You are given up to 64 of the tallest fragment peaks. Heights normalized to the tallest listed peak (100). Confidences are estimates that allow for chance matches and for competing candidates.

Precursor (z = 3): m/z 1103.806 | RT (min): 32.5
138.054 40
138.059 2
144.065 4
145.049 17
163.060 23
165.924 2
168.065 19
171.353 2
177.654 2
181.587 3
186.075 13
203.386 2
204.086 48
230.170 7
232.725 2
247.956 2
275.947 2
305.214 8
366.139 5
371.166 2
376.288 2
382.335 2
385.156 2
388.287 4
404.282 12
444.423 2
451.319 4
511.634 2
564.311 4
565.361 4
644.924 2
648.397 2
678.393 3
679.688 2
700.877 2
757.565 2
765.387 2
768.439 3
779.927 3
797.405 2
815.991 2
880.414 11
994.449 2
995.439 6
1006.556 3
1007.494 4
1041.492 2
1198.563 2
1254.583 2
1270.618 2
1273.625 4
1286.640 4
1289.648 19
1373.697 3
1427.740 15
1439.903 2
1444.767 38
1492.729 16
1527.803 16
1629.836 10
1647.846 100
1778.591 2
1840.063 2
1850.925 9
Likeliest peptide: (tmtpro)-VC(cam)SNDN(HexNAc2Hex9)K(tmtpro) (90%)
Mods: a TMTpro tag on the N-terminus, carbamidomethylation on C2, an N-glycan of composition HexNAc2Hex9 on N6 and a TMTpro tag on K7; Chemical formula: C117[13C]14H219N15[15N]4O75S; Theoretical neutral mass: 3308.3979 Da; From protein: SPARC (Sparc, P07214); Protein positions: 110-116; Neutral mass: 3308.396 Da; Residues the ladder does not order: S3-N4
Assignments:
Y1: 1647.85
oxonium HexNAc: 204.09
oxonium HexNAc fragment: 138.05
Y0: 1444.77
oxonium HexNAc-2H2O: 168.07
oxonium HexNAc-H2O: 186.08
b1: 404.28
b5: 880.41
Y2: 1850.93
cleaved tag: 305.21
oxonium HexHexNAc: 366.14
b2: 564.31
oxonium HexNAc fragment: 144.07
y2: 565.36
y1: 451.32
y6: 1041.49
b6: 994.45
a1: 376.29
b4: 765.39

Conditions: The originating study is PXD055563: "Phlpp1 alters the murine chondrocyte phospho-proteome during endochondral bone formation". The sample comes from Mus musculus. Sample details: material: chondrocytes; extract: total protein (unenriched); fraction: 12. Digestion of the proteins employed trypsin. For these measurements the instrument was Orbitrap Fusion Lumos.